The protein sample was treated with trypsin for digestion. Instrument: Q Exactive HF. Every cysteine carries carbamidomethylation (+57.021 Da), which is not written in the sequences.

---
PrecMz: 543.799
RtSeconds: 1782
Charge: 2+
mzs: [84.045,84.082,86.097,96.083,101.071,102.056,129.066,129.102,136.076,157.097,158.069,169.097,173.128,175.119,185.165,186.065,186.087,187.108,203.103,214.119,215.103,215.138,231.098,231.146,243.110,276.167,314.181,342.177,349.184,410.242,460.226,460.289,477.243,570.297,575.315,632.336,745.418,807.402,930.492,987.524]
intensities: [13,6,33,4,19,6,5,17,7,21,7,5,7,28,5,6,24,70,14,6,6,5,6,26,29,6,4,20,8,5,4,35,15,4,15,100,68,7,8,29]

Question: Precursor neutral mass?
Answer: Result 1085.583 Da; calc: (m/z − 1.00728) × 2.

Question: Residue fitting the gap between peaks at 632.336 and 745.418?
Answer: The residue matching the gap of 113.082 is leucine or isoleucine (L/I), residue mass 113.084.

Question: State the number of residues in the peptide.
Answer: The peptide is 11 residues long.

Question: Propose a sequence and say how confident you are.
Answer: VGGQLGDAITR
ID confidence: 99%

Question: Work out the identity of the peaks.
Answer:
y1	175.119
y2	276.167
y4	460.289
y5	575.315
y6	632.336
y7	745.418
y9	930.492
y10	987.524
b2	157.097
b3	214.119
b4	342.177
a2	129.102
a4	314.181
internal GQ	186.087
internal IT	215.138
internal GGQ	243.110
Imm-Q-NH3	84.045
Imm-L/I	86.097
Imm-Q	101.071

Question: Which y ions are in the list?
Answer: y1, y2, y4, y5, y6, y7, y9 and y10.

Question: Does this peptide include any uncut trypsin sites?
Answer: Zero.

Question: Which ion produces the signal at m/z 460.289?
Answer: m/z 460.289 = y4; the last 4 residues (AITR), charge 1+.